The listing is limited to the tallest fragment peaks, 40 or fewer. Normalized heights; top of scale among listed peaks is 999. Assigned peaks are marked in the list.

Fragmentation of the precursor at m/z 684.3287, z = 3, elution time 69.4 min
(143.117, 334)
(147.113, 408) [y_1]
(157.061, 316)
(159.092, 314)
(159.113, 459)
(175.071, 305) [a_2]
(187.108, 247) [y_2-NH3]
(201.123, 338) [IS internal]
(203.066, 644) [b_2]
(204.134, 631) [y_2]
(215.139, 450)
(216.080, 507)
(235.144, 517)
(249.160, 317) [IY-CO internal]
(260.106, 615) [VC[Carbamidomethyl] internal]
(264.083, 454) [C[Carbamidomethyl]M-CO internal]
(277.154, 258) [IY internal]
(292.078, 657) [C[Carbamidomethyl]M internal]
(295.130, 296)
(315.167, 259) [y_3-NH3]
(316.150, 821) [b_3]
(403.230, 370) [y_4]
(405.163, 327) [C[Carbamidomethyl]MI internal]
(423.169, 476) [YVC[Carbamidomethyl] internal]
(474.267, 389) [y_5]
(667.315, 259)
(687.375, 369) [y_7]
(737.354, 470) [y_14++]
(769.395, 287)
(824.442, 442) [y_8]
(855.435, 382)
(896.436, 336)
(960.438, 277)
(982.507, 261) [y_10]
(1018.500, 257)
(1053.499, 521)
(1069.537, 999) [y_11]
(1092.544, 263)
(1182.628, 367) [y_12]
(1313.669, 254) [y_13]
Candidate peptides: {"SDIYVC[Carbamidomethyl]MISSAHNVAAQGK": "almost certain"}
Mods: carbamidomethylation on C6; Molecular formula: C86H139N25O29S2; Explained intensity: 65%; Neutral mass: 2049.964 Da

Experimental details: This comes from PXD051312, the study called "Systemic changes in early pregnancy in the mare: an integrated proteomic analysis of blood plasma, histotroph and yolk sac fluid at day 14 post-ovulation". Origin (species): Equus caballus. Digestion protease: trypsin. For these spectra the fragmentation method was HCD.